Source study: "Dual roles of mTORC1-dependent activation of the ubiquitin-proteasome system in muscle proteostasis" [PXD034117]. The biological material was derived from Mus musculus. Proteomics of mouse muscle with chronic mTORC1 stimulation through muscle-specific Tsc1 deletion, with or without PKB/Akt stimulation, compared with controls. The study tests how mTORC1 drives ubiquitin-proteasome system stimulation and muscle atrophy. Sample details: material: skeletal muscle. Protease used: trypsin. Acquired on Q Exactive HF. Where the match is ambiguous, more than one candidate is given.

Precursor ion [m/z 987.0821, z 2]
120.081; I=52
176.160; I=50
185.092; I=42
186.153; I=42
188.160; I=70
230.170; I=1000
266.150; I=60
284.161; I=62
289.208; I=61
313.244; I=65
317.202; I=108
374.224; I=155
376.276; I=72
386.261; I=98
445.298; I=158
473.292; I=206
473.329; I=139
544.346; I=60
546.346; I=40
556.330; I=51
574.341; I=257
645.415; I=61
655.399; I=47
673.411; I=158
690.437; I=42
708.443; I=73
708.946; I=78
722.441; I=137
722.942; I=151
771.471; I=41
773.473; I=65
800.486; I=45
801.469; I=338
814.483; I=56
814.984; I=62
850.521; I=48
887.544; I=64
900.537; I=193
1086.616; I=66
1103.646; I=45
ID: [TMT6plex]-SGVTVQVWK[TMT6plex]PSVVE 0.99
Formula: C85[13C]8H151N19[15N]2O25; Mass error: +4.9 ppm; Backbone bonds with an ion: 10 of 13; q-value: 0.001; Organism: Mus musculus; Measured neutral mass: 1972.150 Da
Ion assignments: 887.54 is y6; 317.20 is b1; 374.22 is b2; 473.29 is b3; 574.34 is b4; 673.41 is b5; 801.47 is b6; 900.54 is b7; 1086.62 is b8; 722.44 is b9++; 814.48 is b11++; 556.33 is b4-H2O; 655.40 is b5-H2O; 289.21 is a1; 445.30 is a3; 546.35 is a4; 645.42 is a5; 773.47 is a6; 185.09 is internal PS; 266.15 is internal PSV-H2O; 284.16 is internal PSV; 544.35 is internal WK[TMT6plex]; 771.47 is internal QVWK[TMT6plex]; 230.17 is whole tag; 722.94 is b9++ M+1; 814.98 is b11++ M+1